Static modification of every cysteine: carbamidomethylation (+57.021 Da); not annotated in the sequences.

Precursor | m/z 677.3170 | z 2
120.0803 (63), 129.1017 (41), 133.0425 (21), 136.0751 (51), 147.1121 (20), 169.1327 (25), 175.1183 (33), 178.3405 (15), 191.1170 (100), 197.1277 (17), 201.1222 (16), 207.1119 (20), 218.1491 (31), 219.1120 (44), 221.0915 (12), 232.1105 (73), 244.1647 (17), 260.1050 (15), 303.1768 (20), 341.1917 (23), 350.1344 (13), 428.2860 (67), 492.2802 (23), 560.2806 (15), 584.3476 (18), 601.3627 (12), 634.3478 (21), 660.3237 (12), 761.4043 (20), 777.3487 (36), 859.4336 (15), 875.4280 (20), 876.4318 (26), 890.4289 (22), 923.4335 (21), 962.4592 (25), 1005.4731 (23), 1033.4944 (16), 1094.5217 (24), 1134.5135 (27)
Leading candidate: CVSDAGYFIHGK
Est. probability: 90%
Modified residues: only the fixed ones
Molecular formula: C60H88N16O18S
Error: +0.8 ppm
Matched intensity: 32%
Cleavages seen: 3 of 11
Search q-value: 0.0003
Observed mass: 1352.619 Da
Explained peaks:
a2	232.1105
imm. F	120.0803
imm. Y	136.0751
y1-H2O	129.1017
y10	1094.5217
y3	341.1917
a1	133.0425
y8-NH3	875.4280
y1	147.1121
b2	260.1050

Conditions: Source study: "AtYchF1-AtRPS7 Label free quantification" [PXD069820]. Sample source (organism): Arabidopsis thaliana. Label-free proteomics of Arabidopsis seedlings overexpressing AtYchF1 or AtRPS7 in their respective knockdown mutant backgrounds. Lines expressing interaction-deficient mutant forms are included to assess the functional significance of the YchF1–RPS7 interaction, with Columbia wild type as a control. Conditions of this sample: material: whole seedlings; time: 11 days old. Proteins were subjected to digestion with trypsin. Note that the data were acquired on Orbitrap Fusion Lumos with HCD fragmentation.